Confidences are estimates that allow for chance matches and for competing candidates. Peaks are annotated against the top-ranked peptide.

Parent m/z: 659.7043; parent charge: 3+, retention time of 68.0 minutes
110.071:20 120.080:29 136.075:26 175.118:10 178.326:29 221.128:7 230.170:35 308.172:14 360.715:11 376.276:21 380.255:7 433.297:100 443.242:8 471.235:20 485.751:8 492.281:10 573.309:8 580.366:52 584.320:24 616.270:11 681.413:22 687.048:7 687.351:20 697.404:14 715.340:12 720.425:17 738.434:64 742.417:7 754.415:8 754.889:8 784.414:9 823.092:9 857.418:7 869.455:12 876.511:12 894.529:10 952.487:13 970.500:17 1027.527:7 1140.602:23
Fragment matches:
* 376.276 = y1
* 433.297 = y2
* 580.366 = y3
* 681.413 = y4
* 738.434 = y5
* 894.529 = y7
* 308.172 = b3
* 471.235 = b4
* 584.320 = b5
* 697.404 = b6
* 869.455 = b8
* 970.500 = b9
* 485.751 = b9^2
* 1140.602 = b11
* 720.425 = y5-H2O
* 360.715 = y5-H2O^2
* 876.511 = y7-H2O
* 952.487 = b9-H2O
* 443.242 = a4
* 110.071 = imm. H
* 120.080 = imm. F
* 136.075 = imm. Y
* 230.170 = whole tag
Shortlist:
  IGHYILGDTLGVGTFGK(+229.16) - firm
Calculated mass: 1976.0934 Da
Precursor error: -1.2 ppm
Intensity explained: 76%
Backbone bonds with an ion: 13 of 16
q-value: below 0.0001
Stretches of unproven order: I1-H3, G7-D8

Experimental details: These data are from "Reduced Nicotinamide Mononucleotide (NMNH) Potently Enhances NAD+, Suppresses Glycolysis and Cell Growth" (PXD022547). Material from Homo sapiens was analysed. Conditions of this sample: material: cultured cells. The peptides result from digestion with trypsin. Fragmentation: HCD; instrument: Orbitrap Fusion Lumos.